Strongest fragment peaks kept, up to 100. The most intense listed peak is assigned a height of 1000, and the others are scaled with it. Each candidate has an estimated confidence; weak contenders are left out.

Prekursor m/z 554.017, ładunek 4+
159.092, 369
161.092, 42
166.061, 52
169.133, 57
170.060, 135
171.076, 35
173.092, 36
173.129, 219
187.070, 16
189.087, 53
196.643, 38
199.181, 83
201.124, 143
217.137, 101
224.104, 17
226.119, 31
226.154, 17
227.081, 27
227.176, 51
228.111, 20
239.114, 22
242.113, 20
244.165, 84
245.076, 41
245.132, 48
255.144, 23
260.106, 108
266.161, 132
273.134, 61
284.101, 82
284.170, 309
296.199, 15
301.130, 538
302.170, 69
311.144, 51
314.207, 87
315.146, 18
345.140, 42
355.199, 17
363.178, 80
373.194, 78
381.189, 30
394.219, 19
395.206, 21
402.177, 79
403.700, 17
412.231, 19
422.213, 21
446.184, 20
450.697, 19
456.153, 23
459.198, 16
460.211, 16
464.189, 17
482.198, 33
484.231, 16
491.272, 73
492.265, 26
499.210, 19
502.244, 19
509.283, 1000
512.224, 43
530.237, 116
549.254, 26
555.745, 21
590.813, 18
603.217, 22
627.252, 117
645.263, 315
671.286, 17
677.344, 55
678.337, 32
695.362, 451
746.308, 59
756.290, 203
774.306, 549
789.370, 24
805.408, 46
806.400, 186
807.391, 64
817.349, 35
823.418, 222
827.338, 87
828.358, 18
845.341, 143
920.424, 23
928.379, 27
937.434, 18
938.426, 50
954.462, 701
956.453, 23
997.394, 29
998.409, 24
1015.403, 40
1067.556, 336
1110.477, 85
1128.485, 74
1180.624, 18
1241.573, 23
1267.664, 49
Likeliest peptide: YHTGADEATSIIMQWPQHK, probability 99%
Mods: none
Calculated mass: 2212.0371 Da
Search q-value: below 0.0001
Source protein: D-xylose 1-dehydrogenase (NADP(+), D-xylono-1,5-lactone-forming) (SMACR_02411, A0A8S8ZI70)
Taxon: Sordaria macrospora
Residues the ladder does not order: Y1-H2, H18-K19
Peak labels: 159.092 [imm. W]; 161.092 [int. TS-CO]; 171.076 [int. TS-H2O]; 173.092 [int. AT]; 173.129 [int. SI-CO]; 187.070 [int. AD]; 189.087 [int. TS]; 199.181 [int. II-CO]; 201.124 [int. SI]; 217.137 [int. IM-CO]; 226.119 [int. PQ]; 227.176 [int. II]; 239.114 [int. HT]; 245.076 [int. DE]; 245.132 [int. IM]; 255.144 [y(4)^2+]; 260.106 [int. MQ]; 266.161 [y(2)-H2O]; 273.134 [a(2)]; 284.170 [y(2)]; 296.199 [int. SII-H2O]; 301.130 [b(2)]; 302.170 [int. TSI]; 314.207 [int. SII]; 315.146 [int. QW]; 345.140 [int. TGAD]; 363.178 [int. PQH]; 394.219 [y(9)^3+]; 395.206 [y(3)-NH3]; 402.177 [b(3)]; 403.700 [y(6)-NH3^2+]; 412.231 [y(3)]; 446.184 [int. MQW]; 459.198 [b(4)]; 491.272 [y(4)-H2O]; 502.244 [a(5)]; 509.283 [y(4)]; 512.224 [b(5)-H2O]; 530.237 [b(5)]; 549.254 [int. WPQH]; 590.813 [y(9)^2+]; 627.252 [b(6)-H2O]; 645.263 [b(6)]; 678.337 [y(5)-NH3]; 695.362 [y(5)]; 746.308 [a(7)]; 756.290 [b(7)-H2O]; 774.306 [b(7)]; 806.400 [y(6)-NH3]; 817.349 [a(8)]; 823.418 [y(6)]; 827.338 [b(8)-H2O]; 845.341 [b(8)]; 928.379 [b(9)-H2O]; 937.434 [y(7)-NH3]; 954.462 [y(7)]; 1015.403 [b(10)-H2O]; 1067.556 [y(8)]; 1128.485 [b(11)-H2O]; 1180.624 [y(9)]; 1241.573 [b(12)-H2O]; 1267.664 [y(10)]

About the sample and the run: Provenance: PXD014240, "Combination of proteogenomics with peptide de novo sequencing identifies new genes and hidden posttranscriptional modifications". organism=Sordaria macrospora. Cleavage enzyme: trypsin.